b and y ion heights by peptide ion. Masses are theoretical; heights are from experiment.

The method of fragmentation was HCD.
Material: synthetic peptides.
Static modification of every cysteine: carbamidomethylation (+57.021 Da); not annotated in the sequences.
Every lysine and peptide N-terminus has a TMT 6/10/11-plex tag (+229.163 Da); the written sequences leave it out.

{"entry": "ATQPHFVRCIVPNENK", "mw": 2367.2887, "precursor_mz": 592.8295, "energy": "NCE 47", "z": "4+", "peak_list": [[530.314,100,"b3"],[376.276,57,"y1"],[382.716,52,"b5(2+)"],[402.255,50,"b2"],[490.319,41,"y2"],[583.835,34,"b8(2+)"],[301.207,32,"b1"],[389.559,26,"b8(3+)"],[456.250,26,"b6(2+)"],[619.361,22,"y3"],[442.903,19,"b9(3+)"],[663.851,19,"b9(2+)"],[733.404,16,"y4"],[830.457,14,"y5"],[505.785,13,"b7(2+)"],[720.393,10,"b10(2+)"],[764.425,7,"b5"],[480.597,3,"b10(3+)"],[911.494,3,"b6"],[1010.562,3,"b7"],[627.366,2,"b4"],[769.927,2,"b11(2+)"],[415.732,1,"y5(2+)"],[802.943,1,"y11(2+)"]]}

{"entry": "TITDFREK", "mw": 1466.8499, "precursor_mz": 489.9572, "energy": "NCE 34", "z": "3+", "peak_list": [[404.748,100,"y4(2+)"],[660.377,38,"b4"],[505.318,6,"y2"],[331.218,3,"b1"],[376.276,3,"y1"],[444.302,2,"b2"],[545.350,2,"b3"],[482.277,1,"b6(2+)"]]}

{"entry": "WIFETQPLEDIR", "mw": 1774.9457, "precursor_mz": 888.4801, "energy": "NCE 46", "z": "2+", "peak_list": [[288.203,100,"y2"],[175.119,53,"y1"],[416.250,50,"b1"],[529.334,29,"b2"],[805.445,17,"b4"],[676.402,14,"b3"],[742.409,6,"y6"],[403.230,5,"y3"],[906.492,4,"b5"],[971.516,4,"y8"],[1034.551,2,"b6"],[1247.627,2,"y10"],[1100.558,1,"y9"],[1360.711,1,"y11"]]}

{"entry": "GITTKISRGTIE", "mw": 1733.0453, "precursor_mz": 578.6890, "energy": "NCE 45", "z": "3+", "peak_list": [[480.318,100,"b5(2+)"],[287.192,65,"b1"],[400.276,46,"b2"],[536.860,36,"b6(2+)"],[148.060,34,"y1"],[580.376,28,"b7(2+)"],[261.145,23,"y2"],[501.323,20,"b3"],[662.347,15,"y6"],[667.896,15,"y10(2+)"],[724.438,15,"y11(2+)"],[602.371,12,"b4"],[575.315,10,"y5"],[617.372,10,"y9(2+)"],[775.431,10,"y7"],[1132.689,3,"y8"],[737.461,2,"b10(2+)"],[1233.736,2,"y9"],[1334.784,2,"y10"],[419.214,1,"y4"]]}

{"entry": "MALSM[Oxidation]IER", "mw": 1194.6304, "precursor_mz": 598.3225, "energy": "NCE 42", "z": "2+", "peak_list": [[175.119,100,"y1"],[432.248,54,"b2"],[632.364,49,"b4"],[545.332,36,"b3"],[361.211,34,"b1"],[304.162,9,"y2"],[417.246,9,"y3"],[779.399,5,"b5"],[764.397,2,"y6"]]}

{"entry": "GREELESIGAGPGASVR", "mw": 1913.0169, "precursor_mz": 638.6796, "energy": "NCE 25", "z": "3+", "peak_list": [[572.314,100,"b8(2+)"],[771.411,81,"y9"],[636.343,67,"b10(2+)"],[664.854,67,"b11(2+)"],[472.256,50,"b6(2+)"],[600.825,44,"b9(2+)"],[175.119,43,"y1"],[643.352,43,"y7"],[515.772,36,"b7(2+)"],[586.331,36,"y6"],[870.460,35,"b16(2+)"],[293.669,32,"y6(2+)"],[971.527,27,"y11"],[820.926,23,"b15(2+)"],[351.193,22,"b4(2+)"],[714.389,19,"y8"],[777.410,17,"b14(2+)"],[322.180,15,"y7(2+)"],[607.330,15,"y13(2+)"],[741.891,14,"b13(2+)"],[884.495,11,"y10"],[386.209,10,"y9(2+)"],[1213.654,9,"y13"],[286.671,7,"b3(2+)"],[1030.537,7,"b7"],[1271.679,7,"b10"],[489.278,6,"y5"],[407.735,5,"b5(2+)"],[442.751,5,"y10(2+)"]]}

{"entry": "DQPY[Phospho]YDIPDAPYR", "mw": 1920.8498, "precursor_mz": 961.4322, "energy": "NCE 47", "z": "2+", "peak_list": [[345.197,100,"b1"],[506.272,98,"y4"],[175.119,47,"y1"],[473.256,38,"b2"],[435.235,17,"y3"],[831.436,15,"y7"],[1091.428,9,"b6"],[718.352,7,"y6"],[570.308,6,"b3"],[338.182,5,"y2"],[621.299,3,"y5"],[813.338,3,"b4"]]}

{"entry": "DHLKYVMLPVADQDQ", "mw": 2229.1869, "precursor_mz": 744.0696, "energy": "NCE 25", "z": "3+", "peak_list": [[729.931,100,"b8(2+)"],[147.076,58,"y1"],[827.991,40,"b10(2+)"],[673.389,34,"b7(2+)"],[262.103,29,"y2"],[863.510,28,"b11(2+)"],[921.023,26,"b12(2+)"],[1042.566,20,"b14(2+)"],[772.347,16,"y7"],[607.869,15,"b6(2+)"],[985.053,15,"b13(2+)"],[576.226,10,"y5"],[778.457,8,"b9(2+)"],[390.162,7,"y3"],[505.189,7,"y4"],[558.334,6,"b5(2+)"],[476.803,3,"b4(2+)"],[345.197,2,"b1"],[482.256,2,"b2"],[885.431,2,"y8"],[1458.854,2,"b8"],[1345.770,1,"b7"]]}